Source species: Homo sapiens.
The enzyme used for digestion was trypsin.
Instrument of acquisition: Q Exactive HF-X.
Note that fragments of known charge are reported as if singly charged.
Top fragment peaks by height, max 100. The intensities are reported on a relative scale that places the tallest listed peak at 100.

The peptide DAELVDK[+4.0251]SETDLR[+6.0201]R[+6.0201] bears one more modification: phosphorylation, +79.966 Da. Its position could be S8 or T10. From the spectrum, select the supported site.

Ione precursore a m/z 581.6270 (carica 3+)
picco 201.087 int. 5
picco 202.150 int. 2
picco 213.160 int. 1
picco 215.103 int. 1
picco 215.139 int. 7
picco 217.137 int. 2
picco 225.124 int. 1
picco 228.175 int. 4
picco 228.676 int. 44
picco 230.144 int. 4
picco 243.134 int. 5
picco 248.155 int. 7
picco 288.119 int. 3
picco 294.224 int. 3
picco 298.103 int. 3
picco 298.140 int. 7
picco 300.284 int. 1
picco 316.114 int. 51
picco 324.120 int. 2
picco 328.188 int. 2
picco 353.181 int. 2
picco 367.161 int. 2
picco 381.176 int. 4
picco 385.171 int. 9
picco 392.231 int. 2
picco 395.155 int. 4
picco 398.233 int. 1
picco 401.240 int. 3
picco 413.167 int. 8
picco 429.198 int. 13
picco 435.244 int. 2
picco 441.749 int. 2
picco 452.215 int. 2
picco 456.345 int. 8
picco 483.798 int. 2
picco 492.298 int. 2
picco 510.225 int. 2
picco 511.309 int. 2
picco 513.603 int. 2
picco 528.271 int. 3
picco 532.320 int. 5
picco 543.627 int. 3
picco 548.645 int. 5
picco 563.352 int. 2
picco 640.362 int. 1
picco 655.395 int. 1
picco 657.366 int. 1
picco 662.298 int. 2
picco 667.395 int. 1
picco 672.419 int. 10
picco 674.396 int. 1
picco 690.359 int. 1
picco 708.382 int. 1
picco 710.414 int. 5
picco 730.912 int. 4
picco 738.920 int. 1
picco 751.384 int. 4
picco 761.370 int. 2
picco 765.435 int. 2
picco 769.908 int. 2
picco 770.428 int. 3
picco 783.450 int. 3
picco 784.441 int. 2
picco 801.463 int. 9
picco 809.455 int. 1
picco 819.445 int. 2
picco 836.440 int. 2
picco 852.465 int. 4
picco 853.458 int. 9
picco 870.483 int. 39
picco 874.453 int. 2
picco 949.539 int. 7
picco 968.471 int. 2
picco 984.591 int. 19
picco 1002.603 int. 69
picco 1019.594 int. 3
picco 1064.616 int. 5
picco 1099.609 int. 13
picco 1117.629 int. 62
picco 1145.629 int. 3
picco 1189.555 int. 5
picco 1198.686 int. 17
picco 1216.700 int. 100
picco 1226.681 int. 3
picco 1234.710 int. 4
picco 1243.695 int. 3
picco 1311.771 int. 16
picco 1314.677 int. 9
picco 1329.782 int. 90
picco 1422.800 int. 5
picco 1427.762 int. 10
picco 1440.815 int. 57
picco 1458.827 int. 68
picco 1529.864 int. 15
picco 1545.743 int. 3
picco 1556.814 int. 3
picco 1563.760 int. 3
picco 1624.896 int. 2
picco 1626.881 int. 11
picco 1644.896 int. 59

With the modification on S8 there is a fit to y5 at 672.419 and y6 at 801.463; with it on T10 there is not. Site = S8; peptide = DAELVDK[+4.0251]S[+79.9663]ETDLR[+6.0201]R[+6.0201].

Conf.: confident, 99%
Peak identities: y3 +LR[+6.0201]R[+6.0201] = 456.345; y3^2+ = 228.676; y5 +TD = 672.419; y6 +E = 801.463; y10 = 1314.677; y11 +L = 1427.762; y12 +E = 1556.814; b3 +DAE = 316.114; b4 +L = 429.198; b5 +V = 528.271; y5-NH3 = 655.395; y6-H2O = 783.450; y6-NH3 = 784.441; y6-H2O^2+ = 392.231; y7-H3PO4 = 870.483; y8-H3PO4 = 1002.603; y9-H3PO4 = 1117.629; y10-H3PO4 = 1216.700; y11-H3PO4 = 1329.782; y12-H3PO4 = 1458.827; y12-H2O^2+ = 769.908; y13-H3PO4 = 1529.864; y13-H3PO4^2+ = 765.435; b3-H2O = 298.103; b11-H3PO4 = 1189.555; a3 = 288.119; int(AE) = 201.087; int(LV) = 213.160; int(VD) = 215.103; int(EL-CO) = 215.139; int(EL-H2O) = 225.124; int(EL) = 243.134; int(DK[+4.0251]) = 248.155; int(LVD) = 328.188